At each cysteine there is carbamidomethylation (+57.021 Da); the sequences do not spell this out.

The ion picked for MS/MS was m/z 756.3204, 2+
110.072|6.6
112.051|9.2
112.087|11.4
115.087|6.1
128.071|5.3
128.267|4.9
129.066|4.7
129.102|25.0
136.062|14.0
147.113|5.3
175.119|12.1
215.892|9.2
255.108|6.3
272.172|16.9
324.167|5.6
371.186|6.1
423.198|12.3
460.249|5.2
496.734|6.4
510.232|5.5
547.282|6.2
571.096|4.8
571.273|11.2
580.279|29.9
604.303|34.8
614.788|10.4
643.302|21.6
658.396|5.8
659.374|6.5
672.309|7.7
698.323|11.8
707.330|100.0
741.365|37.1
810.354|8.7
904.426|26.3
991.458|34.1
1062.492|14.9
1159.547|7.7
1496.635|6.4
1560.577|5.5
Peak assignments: nothing assigned
Putative peptide: unidentified
Precursor neutral mass: 1510.626 Da

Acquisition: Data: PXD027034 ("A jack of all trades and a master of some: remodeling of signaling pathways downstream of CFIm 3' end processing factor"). Sample source (organism): Homo sapiens. The mass spectrometer used for acquisition was Q Exactive HF.